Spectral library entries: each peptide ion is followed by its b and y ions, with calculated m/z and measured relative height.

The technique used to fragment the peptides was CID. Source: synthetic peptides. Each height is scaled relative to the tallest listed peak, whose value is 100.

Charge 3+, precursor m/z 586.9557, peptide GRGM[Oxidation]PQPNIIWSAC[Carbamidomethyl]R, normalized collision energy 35
540.785 | 100 <b10^2>
679.298 | 96 <y5>
484.243 | 78 <b9^2>
633.824 | 53 <b11^2>
493.219 | 47 <y4>
792.382 | 44 <y6>
558.785 | 39 <y9^2>
677.340 | 29 <b12^2>
744.858 | 27 <y12^2>
396.695 | 22 <y6^2>
643.298 | 21 <b6>
322.153 | 17 <b6^2>
340.153 | 14 <y5^2>
406.187 | 14 <y3>
967.478 | 13 <b9>
773.369 | 12 <y13^2>
427.701 | 10 <b8^2>
671.340 | 9 <y11^2>
1116.562 | 8 <y9>
712.859 | 7 <b13^2>
418.187 | 6 <b4>
510.258 | 6 <y8^2>
1080.562 | 6 <b10>
175.119 | 5 <y1>
335.150 | 5 <y2>
370.679 | 5 <b7^2>
515.240 | 5 <b5>
905.466 | 5 <y7>
453.237 | 4 <y7^2>
740.351 | 4 <b7>
258.123 | 3 <b5^2>
622.814 | 3 <y10^2>
851.419 | 3 <y14^2>
854.394 | 3 <b8>
214.130 | 2 <b2>
247.113 | 2 <y4^2>
271.151 | 2 <b3>

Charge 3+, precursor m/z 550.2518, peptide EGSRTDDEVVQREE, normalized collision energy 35
751.348 | 100 <b13^2>
660.331 | 89 <y5>
561.263 | 83 <y4>
495.212 | 82 <b9^2>
686.826 | 50 <b12^2>
330.669 | 41 <y5^2>
433.204 | 27 <y3>
989.417 | 24 <b9>
890.349 | 19 <b8>
380.203 | 12 <y6^2>
445.678 | 11 <b8^2>
531.252 | 11 <b5>
608.776 | 11 <b11^2>
759.400 | 8 <y6>
277.103 | 5 <y2>
281.135 | 5 <y4^2>
760.353 | 5 <y13^2>
761.306 | 5 <b7>
646.279 | 4 <b6>
217.106 | 3 <y3^2>
381.157 | 3 <b7^2>
444.725 | 2 <y7^2>
544.746 | 2 <b10^2>
559.752 | 2 <y9^2>
688.326 | 2 <y11^2>
731.842 | 2 <y12^2>
1088.485 | 2 <b10>
888.442 | 1 <y7>

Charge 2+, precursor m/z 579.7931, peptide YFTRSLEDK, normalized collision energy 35
897.446 | 100 <b7>
1012.473 | 53 <b8>
262.140 | 40 <y2>
848.447 | 22 <y7>
768.404 | 15 <b6>
498.261 | 12 <y8^2>
995.516 | 6 <y8>
311.139 | 5 <b2>
568.288 | 5 <b4>
591.298 | 5 <y5>
284.648 | 4 <b4^2>
424.727 | 4 <y7^2>
747.400 | 4 <y6>
391.182 | 3 <y3>
655.320 | 3 <b5>
374.203 | 2 <y6^2>
504.266 | 2 <y4>
412.187 | 1 <b3>
506.740 | 1 <b8^2>